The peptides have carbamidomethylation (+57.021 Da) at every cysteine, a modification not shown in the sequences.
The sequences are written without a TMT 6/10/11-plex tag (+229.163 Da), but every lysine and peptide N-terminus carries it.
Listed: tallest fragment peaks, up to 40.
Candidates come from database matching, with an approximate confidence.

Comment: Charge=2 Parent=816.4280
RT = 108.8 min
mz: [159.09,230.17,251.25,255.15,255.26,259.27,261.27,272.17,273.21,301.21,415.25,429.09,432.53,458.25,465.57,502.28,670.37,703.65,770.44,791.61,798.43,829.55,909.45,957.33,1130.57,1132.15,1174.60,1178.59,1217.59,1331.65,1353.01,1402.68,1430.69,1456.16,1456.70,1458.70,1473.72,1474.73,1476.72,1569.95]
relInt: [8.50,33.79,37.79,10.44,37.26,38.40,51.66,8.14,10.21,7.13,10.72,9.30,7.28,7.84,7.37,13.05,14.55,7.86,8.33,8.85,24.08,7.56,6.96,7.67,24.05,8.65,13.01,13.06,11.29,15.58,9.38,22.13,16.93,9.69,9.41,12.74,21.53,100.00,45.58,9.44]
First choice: ANSPAQFQTWPR, probability 99%
Mods: only the fixed ones; Molecular formula: C71[13C]4H111N20[15N]O20; Precursor mass error: -0.3 ppm; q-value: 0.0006; Protein: Uncharacterized protein (MGAL_10B026389, A0A8B6EVR0); Species: Mytilus galloprovincialis; Observed mass: 1630.841 Da
Explained peaks: Imm-W (159.09) | cleaved tag (230.17) | y2-NH3 (255.15) | y2 (272.17) | a1 (273.21) | b1 (301.21) | b2 (415.25) | y3 (458.25) | b3 (502.28) | b5 (670.37) | a6 (770.44) | b6 (798.43) | y9 (1130.57) | b9 (1174.60) | y10 (1217.59) | y11 (1331.65)

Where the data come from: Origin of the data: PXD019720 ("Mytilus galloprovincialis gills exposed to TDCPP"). Derived from Mytilus galloprovincialis. The sample: run type: fraction series; material: gills; mixed conditions: control, solvent control (acetone) and TDCPP 10 µg/L at 7 and 28 days; extract: high pH reversed-phase peptide fraction; fraction: fraction 7. The protein sample was treated with trypsin for digestion. Measurements were performed with LTQ Orbitrap Elite as the instrument.